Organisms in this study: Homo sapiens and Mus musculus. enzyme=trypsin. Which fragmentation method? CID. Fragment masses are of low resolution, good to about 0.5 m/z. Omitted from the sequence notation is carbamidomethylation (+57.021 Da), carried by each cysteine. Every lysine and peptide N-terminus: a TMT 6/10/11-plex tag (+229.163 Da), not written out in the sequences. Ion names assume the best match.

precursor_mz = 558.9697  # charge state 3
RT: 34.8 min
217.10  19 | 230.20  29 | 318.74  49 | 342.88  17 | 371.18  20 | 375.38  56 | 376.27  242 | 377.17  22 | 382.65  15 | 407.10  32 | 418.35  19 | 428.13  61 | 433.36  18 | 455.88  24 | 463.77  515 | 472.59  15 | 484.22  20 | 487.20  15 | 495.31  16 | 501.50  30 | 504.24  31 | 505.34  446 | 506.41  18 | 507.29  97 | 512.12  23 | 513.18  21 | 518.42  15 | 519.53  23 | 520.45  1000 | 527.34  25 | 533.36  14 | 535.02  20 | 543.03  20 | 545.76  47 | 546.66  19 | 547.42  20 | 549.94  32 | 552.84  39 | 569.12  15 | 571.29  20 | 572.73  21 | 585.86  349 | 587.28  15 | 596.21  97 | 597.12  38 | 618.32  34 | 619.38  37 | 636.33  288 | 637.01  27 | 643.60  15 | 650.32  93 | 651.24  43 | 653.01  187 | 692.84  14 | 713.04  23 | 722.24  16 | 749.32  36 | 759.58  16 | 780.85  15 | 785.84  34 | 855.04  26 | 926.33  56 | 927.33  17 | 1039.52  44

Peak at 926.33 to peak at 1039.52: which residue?
The spacing comes out at 113.19. That corresponds to leucine or isoleucine (L/I), residue mass 113.08.

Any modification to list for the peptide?
Modifications to report: none.

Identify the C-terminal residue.
K = lysine.

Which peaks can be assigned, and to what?
376.27 is y1 +K; 505.34 is y2 +E; 636.33 is y3 +M; 318.74 is y3^2; 749.32 is y4 +L; 375.38 is y4^2; 527.34 is b3 +EPA; 926.33 is b7; 463.77 is b7^2; 1039.52 is b8 +L; 520.45 is b8^2; 585.86 is b9^2 +M; 618.32 is y3-18; 619.38 is y3-17; 377.17 is y1+i; 506.41 is y2+i; 927.33 is b7+i

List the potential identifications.
  EPAPCAALMEK: 0.99

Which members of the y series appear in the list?
y1, y2, y3 and y4.